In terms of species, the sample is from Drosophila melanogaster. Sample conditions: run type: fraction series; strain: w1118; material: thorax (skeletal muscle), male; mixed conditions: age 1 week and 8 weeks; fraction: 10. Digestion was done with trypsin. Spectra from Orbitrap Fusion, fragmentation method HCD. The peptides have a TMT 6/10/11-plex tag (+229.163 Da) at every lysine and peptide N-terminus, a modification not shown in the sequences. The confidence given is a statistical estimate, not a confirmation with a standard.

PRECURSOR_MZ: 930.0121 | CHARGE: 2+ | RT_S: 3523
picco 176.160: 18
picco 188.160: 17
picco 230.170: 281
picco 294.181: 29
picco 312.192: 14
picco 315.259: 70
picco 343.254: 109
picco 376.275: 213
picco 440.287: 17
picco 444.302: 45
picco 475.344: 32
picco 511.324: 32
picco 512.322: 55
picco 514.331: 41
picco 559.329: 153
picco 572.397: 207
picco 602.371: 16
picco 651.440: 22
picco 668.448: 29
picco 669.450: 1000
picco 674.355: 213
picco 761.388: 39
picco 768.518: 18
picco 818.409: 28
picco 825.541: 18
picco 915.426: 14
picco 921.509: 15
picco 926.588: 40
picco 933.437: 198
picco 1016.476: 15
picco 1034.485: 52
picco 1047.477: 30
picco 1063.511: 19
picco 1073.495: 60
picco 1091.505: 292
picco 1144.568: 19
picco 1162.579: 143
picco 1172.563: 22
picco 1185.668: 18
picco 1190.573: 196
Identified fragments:
376.275: y1 +K
475.344: y2 +V
572.397: y3 +P
669.450: y4 +P
768.518: y5 +V
825.541: y6 +G
926.588: y7 +T
1185.668: y10 +SGD
343.254: b1 +L
444.302: b2 +T
559.329: b3 +D
674.355: b4 +D
761.388: b5 +S
818.409: b6 +G
933.437: b7 +D
1034.485: b8 +T
1091.505: b9 +G
1190.573: b10 +V
651.440: y4-H2O
915.426: b7-H2O
1016.476: b8-H2O
1073.495: b9-H2O
1172.563: b10-H2O
315.259: a1
1063.511: a9
1162.579: a10
294.181: int. VPP
230.170: cleaved tag
Suggested sequence: LTDDSGDTGVPPVK - 99%
Molecular formula: C75[13C]8H137N17[15N]2O28
Calculated monoisotopic mass: 1858.0090 Da
Precursor error: +0.4 ppm
Share of listed intensity explained: 92%
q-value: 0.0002
Protein match: Imaginal disk growth factor 6 (Idgf6, Q23997)
Residues: 315-328
Taxon: Drosophila melanogaster
Neutral mass: 1858.010 Da
Order taken from the database: none